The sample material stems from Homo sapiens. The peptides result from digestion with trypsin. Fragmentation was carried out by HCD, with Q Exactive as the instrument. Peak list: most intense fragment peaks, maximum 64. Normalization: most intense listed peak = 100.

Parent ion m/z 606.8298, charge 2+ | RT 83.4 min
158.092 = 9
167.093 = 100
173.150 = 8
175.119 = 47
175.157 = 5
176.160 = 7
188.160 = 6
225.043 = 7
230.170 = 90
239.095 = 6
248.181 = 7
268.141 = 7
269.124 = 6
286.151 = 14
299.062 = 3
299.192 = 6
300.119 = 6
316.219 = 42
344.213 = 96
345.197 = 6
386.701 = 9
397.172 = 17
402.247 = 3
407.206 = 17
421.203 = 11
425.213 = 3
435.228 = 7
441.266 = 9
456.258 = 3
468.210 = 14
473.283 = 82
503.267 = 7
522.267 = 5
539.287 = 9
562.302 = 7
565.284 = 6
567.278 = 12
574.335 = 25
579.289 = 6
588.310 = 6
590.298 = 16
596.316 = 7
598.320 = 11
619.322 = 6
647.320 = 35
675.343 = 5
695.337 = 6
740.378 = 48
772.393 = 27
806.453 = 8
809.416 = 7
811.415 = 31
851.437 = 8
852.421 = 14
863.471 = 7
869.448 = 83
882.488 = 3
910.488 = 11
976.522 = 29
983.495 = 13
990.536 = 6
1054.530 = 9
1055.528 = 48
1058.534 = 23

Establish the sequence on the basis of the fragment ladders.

For precursor m/z 606.8298 and charge 2+: neutral mass 1211.645 Da.

y series, C-terminal end first, starting from the mass of water plus a proton (19.018):
y1 175.119: +156.101 = R
y3 402.247: +227.128 = perhaps A + R, or L/I + N, or Q + V (order unknown)
y4 473.283: +71.036 = A
y5 588.310: +115.027 = D
y6 675.343: +87.033 = S
y7 772.393: +97.050 = P
y8 869.448: +97.055 = P
The gap from the last y ion to the whole peptide (MH+) is 343.20, which corresponds to N with the terminal +229.16

b fragments, read from the N-terminus, starting with one proton (1.007):
b1 344.213: +343.206 = N with the terminal +229.16
b2 441.266: +97.053 = P
b? 740.378: +299.112 = a gap of unknown composition
b? 811.415: +71.037 = A
b? 910.488: +99.073 = V
From: last b ion; to: whole peptide (MH+ - H2O); difference: 284.15 = perhaps Q + R (order unknown)

From b 910.488, y 175.119 and the neutral mass: 128.05 = Q

Peptide match [+229.1629]-NPPSDAVQR; calc. mass 1211.646 Da.

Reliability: near certain
Annotated peaks:
158.092,y1-NH3
175.119,y1
230.170,cleaved tag
286.151,y2-NH3
300.119,internal PSD
316.219,a1
344.213,b1
386.701,y7(2+)
397.172,internal PPSD
402.247,y3
435.228,y8(2+)
441.266,b2
456.258,y4-NH3
468.210,internal PPSDA
473.283,y4
567.278,internal PPSDAV
588.310,y5
598.320,parent-NH3(2+)
675.343,y6
740.378,b5
772.393,y7
811.415,b6
851.437,y8-H2O
852.421,y8-NH3
869.448,y8
882.488,a7
910.488,b7